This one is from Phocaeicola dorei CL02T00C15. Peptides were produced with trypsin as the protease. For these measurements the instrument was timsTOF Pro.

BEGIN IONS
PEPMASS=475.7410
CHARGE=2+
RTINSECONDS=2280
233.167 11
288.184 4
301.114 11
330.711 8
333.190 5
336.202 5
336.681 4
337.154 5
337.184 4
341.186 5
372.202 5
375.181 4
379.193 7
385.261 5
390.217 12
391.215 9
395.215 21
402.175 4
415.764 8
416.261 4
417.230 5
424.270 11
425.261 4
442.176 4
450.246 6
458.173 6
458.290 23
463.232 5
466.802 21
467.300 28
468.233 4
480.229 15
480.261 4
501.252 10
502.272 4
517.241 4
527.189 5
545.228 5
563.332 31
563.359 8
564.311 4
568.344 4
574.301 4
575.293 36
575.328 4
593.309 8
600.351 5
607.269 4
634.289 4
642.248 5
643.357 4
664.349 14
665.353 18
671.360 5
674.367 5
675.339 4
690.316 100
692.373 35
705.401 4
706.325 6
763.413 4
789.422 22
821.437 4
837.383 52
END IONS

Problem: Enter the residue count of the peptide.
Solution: Peptide length = 8 residues.

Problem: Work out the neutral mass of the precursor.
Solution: A neutral mass of 949.467 Da follows from (m/z − 1.00728) × 2.

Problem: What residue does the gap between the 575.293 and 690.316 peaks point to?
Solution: The residue matching the gap of 115.023 is aspartate (D), residue mass 115.027.

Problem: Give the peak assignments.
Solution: 233.17 [a2]; 301.11 [int. DGQ]; 337.15 [y6-NH3++]; 372.20 [y3-H2O]; 390.22 [y3]; 501.25 [y4-NH3]; 575.29 [y5]; 690.32 [y6]; 837.38 [y7]

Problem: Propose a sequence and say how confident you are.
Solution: LFDGQWGK
Estimated confidence: probable

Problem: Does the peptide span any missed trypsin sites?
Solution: Zero.

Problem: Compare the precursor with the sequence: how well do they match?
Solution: theoretical_mz=475.7402; error=+1.8 ppm.

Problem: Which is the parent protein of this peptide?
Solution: Multiple inositol polyphosphate phosphatase 1 (QNN11_07840, A0AA95KXV7), residues 103 to 110.